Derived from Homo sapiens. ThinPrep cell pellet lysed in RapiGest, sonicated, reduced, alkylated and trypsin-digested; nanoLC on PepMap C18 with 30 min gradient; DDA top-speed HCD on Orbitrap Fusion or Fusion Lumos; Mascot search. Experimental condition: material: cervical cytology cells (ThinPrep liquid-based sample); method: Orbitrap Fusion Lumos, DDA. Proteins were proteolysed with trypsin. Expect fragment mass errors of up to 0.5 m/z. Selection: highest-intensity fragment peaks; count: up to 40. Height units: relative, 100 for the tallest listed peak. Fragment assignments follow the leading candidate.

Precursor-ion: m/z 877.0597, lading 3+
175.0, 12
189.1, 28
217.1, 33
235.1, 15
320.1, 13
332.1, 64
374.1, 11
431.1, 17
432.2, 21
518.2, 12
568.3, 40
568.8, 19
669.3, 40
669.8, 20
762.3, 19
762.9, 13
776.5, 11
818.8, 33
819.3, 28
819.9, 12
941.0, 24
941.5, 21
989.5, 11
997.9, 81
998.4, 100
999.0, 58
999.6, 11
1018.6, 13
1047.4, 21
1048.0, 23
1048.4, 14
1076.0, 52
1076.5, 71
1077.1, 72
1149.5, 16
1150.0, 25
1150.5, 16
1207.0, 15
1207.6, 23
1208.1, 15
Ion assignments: y1 at 175.0; y4 at 432.2; y10^2+ at 568.3; y12^2+ at 669.3; y14^2+ at 762.3; y15^2+ at 818.8; y17^2+ at 941.0; y18^2+ at 998.4; y19^2+ at 1048.0; y20^2+ at 1076.5; y21^2+ at 1150.0; y22^2+ at 1207.0; b2 at 217.1; b3 at 332.1; b5-H2O at 518.2; a2 at 189.1
Best hit: SEDFGVNEDLADSDARALYEAGER
P(correct): 0.99
Mods: none | Chemical formula: C109H165N31O45 | Precursor error: -0.1 ppm | Share of listed intensity explained: 49% | Backbone bonds with an ion: 12 of 23 | From protein: Annexin A1 (ANXA1, P04083) | Protein positions: 189-212